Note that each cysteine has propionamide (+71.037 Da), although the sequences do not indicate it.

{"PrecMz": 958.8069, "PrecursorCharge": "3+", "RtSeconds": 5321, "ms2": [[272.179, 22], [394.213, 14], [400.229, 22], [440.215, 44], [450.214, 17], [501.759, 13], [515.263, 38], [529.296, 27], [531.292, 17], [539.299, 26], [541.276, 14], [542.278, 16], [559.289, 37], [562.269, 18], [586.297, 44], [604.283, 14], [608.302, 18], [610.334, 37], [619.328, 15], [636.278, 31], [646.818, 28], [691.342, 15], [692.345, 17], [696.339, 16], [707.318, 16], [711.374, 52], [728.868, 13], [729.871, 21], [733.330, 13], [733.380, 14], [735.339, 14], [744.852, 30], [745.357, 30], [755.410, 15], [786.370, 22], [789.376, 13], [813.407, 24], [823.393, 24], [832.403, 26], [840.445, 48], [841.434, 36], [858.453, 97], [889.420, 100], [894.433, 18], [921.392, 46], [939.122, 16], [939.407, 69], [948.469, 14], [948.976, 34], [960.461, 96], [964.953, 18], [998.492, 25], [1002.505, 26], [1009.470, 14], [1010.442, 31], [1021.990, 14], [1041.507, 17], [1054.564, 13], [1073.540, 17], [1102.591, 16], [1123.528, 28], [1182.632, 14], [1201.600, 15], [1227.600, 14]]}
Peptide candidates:
- WLPAAATFPVQDPASGAALGM[Dioxidation]VADCGVR [less likely]
Observed mass: 2873.399 Da
Identified fragments: y9 1010.442 | y10 1123.528 | y10²⁺ 562.269 | y16²⁺ 789.376 | y19²⁺ 960.461 | b5 539.299 | b6 610.334 | b8 858.453 | b11 1182.632 | b8-H2O 840.445 | a2 272.179 | int(PVQD) 440.215 | int(PAAATF) 559.289 | int(PVQDPA) 608.302

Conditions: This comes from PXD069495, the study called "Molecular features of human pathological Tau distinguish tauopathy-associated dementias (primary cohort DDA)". Species sampled: Homo sapiens. Sample conditions: material: cerebral cortex; clinical group: chronic traumatic encephalopathy; extract: sarkosyl-insoluble fraction. Digested with trypsin. MS instrument: timsTOF Pro.